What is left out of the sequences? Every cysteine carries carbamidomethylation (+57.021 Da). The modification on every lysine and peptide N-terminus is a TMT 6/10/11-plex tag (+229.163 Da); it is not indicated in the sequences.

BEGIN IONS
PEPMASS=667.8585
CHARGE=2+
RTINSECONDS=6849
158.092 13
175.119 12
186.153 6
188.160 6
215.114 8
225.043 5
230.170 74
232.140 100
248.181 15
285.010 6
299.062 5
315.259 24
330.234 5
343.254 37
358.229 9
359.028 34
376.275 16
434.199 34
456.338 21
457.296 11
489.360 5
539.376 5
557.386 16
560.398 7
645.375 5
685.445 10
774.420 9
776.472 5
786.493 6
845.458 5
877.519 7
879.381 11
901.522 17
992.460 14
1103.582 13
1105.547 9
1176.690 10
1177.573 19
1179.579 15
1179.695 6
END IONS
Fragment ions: 158.092 -> y1-NH3+, 175.119 -> y1+, 215.114 -> y2-NH3+, 230.170 -> intact tag, 232.140 -> y2+, 315.259 -> a1+, 343.254 -> b1+, 434.199 -> y4+, 456.338 -> b2+, 539.376 -> b3-H2O+, 557.386 -> b3+, 685.445 -> b4+, 786.493 -> b5+, 879.381 -> y8+, 901.522 -> b6+, 992.460 -> y9+, 1103.582 -> b8+
Best candidate: LLTQTDSDGR, 99%
Modifications: only the fixed ones
Formula: C52[13C]4H96N15[15N]O21
Monoisotopic mass: 1333.7040 Da
Error: -1.2 ppm
Protein's organism: Homo sapiens
Precursor neutral mass: 1333.702 Da

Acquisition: Source species: Homo sapiens. The sample: material: lung tissue; clinical group: never-smoker lung adenocarcinoma without EGFR or ALK alteration; extract: tryptic peptides, high-pH reversed-phase fraction, global proteome; fraction: 18. Digestion: trypsin. MS instrument: Q Exactive | fragmentation: HCD.